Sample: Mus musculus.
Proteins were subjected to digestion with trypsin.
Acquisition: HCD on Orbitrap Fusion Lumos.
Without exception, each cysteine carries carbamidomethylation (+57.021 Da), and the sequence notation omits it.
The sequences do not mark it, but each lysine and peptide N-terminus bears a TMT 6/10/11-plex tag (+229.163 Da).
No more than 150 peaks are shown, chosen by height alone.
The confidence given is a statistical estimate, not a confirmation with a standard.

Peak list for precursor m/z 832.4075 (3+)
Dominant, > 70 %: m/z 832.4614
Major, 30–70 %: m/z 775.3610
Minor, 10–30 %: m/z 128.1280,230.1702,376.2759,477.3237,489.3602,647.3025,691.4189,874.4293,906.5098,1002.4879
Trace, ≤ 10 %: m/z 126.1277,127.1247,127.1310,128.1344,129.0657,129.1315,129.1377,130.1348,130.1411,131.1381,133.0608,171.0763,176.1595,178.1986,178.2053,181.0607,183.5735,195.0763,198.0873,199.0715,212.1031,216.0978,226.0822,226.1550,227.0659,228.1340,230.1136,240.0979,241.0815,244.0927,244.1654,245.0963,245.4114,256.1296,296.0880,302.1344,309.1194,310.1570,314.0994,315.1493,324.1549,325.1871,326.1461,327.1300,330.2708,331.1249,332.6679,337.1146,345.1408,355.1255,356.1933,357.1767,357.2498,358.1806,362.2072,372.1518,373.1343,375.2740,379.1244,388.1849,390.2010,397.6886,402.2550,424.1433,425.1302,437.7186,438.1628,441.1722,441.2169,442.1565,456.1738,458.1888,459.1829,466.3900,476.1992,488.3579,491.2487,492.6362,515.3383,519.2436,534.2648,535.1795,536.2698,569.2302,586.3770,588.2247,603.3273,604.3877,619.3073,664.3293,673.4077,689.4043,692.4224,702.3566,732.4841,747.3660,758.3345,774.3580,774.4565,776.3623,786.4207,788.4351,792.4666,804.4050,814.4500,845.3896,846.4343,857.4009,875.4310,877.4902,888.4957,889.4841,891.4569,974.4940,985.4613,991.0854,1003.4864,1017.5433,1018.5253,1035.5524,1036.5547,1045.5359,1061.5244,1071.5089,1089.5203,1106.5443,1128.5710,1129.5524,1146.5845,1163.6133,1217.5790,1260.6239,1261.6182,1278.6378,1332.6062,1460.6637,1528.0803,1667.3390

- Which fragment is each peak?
  126.1277 reporter ion
127.1247 reporter ion
127.1310 reporter ion
128.1280 reporter ion
128.1344 reporter ion
129.1315 reporter ion
129.1377 reporter ion
130.1348 reporter ion
130.1411 reporter ion
131.1381 reporter ion
198.0873 QS-H2O internal
216.0978 QS internal
228.1340 QV internal
230.1702 intact tag
244.0927 QD internal
245.0963 QD internal+i
327.1300 ENT-H2O internal
331.1249 SQD internal
345.1408 ENT internal
355.1255 DQE-H2O internal
356.1933 QQV internal
362.2072 a1
372.1518 QDQ internal
373.1343 DQE internal
376.2759 y1
390.2010 b1
459.1829 QSQD internal
489.3602 y2
491.2487 a2
519.2436 b2
586.3770 y3-H2O
604.3877 y3
619.3073 a3
647.3025 b3
673.4077 y4-H2O
691.4189 y4
692.4224 y4+i
747.3660 y11²⁺
758.3345 b4-NH3
774.4565 y5-H2O
775.3610 b4
776.3623 b4+i
792.4666 y5
846.4343 a5
857.4009 b5-NH3
874.4293 b5
875.4310 b5+i
888.4957 y6-H2O
889.4841 y6-NH3
906.5098 y6
974.4940 a6
985.4613 b6-NH3
1002.4879 b6
1003.4864 b6+i
1017.5433 y7-H2O
1018.5253 y7-NH3
1035.5524 y7
1036.5547 y7+i
1061.5244 a7
1071.5089 b7-H2O
1089.5203 b7
1146.5845 y8-NH3
1163.6133 y8
1217.5790 b8
1260.6239 y9-H2O
1261.6182 y9-H2O+i
1278.6378 y9
1332.6062 b9
1460.6637 b10

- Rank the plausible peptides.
  CEQQVQSQDQENTSDLK
Assignment confidence: 0.99
Next best: n/a

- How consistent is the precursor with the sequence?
  theoretical_mz=832.4077; error=-0.2 ppm.

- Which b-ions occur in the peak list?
  b1, b2, b3, b4, b5, b6, b7, b8, b9 and b10.

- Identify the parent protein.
  Leucine-rich repeat flightless-interacting protein 1 (Lrrfip1, Q3UZ39), residues 311 to 327.

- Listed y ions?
  y1, y2, y3, y4, y5, y6, y7, y8, y9 and y11.